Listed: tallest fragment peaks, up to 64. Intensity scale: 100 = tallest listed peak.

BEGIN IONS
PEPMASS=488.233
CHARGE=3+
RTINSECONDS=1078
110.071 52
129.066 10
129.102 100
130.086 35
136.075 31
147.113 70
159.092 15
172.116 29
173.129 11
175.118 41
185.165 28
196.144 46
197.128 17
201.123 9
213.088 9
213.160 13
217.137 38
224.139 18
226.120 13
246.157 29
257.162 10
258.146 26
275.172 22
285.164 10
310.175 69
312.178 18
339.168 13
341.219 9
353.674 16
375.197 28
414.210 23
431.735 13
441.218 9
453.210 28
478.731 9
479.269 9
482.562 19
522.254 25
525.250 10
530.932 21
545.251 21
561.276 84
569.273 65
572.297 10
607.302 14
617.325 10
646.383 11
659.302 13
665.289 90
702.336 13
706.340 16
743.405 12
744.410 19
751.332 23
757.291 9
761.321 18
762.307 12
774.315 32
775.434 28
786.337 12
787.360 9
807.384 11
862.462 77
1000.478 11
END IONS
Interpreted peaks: {"W immonium": 159.09, "y1": 175.12, "y2": 246.16, "b2": 285.16, "y3": 375.20, "b3": 414.21, "precursor-NH3+++": 482.56, "y8++": 525.25, "b4": 545.25, "y4": 561.28, "b5": 659.30, "b6-NH3": 757.29, "b6": 774.32, "y6-NH3": 787.36}
Best hit: RQEMNDKWEAR
How sure: very strong, 99%
Modifications: none
Share of listed intensity explained: 21%
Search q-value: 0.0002
Protein match: Spectrin beta chain, erythrocytic (Sptb, P15508)
Order not shown by the fragments: R1-Q2

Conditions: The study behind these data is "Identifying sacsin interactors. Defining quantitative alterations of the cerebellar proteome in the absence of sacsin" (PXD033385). The study covers Homo sapiens and Mus musculus. The protease used was trypsin. Fragmented by HCD.